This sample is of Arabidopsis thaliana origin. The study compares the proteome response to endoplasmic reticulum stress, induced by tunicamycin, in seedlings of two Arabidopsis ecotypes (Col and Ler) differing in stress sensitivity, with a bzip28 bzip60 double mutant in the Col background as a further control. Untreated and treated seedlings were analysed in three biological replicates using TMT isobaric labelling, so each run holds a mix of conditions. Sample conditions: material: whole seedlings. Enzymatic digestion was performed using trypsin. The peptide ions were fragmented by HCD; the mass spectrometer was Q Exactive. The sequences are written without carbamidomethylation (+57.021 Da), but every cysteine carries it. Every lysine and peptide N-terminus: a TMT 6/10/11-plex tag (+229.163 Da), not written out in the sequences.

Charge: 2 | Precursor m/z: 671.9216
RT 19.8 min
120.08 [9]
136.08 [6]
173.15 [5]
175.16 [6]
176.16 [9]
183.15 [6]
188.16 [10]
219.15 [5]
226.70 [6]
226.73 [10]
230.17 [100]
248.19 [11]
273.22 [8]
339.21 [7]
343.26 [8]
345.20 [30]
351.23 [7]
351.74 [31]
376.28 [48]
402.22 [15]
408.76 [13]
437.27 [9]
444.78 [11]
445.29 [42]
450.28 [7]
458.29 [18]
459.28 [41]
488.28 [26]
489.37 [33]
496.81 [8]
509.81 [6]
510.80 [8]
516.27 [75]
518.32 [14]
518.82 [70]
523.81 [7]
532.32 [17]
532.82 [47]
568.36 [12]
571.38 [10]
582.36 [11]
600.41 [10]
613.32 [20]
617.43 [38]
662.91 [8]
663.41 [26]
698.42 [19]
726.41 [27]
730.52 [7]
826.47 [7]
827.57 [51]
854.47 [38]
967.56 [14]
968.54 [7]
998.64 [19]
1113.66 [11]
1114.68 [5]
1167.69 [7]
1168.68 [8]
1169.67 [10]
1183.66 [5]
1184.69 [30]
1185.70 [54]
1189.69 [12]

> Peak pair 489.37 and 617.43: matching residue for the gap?
Difference 128.06, in line with glutamine (Q) (residue mass 128.06).

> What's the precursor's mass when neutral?
1341.829 Da, calculated as (m/z − 1.00728) × 2.

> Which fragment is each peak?
376.28 y1 +K
489.37 y2 +L
617.43 y3 +Q
730.52 y4 +I
827.57 y5 +P
998.64 y7 +GN
345.20 b1 +D
402.22 b2 +G
516.27 b3 +N
613.32 b4 +P
726.41 b5 +I
854.47 b6 +Q
967.56 b7 +L
600.41 y3-NH3
488.28 a3
698.42 a5
826.47 a6
662.91 p-H2O²⁺
663.41 p-NH3²⁺
339.21 internal PIQ
230.17 intact tag
968.54 b7 isotope

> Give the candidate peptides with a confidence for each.
DGNPIQLK (confident, 99%)

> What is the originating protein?
Pyruvate kinase (At5g63680, Q0WN17), residues 97 to 104; it is shared, with other genes numbering 2.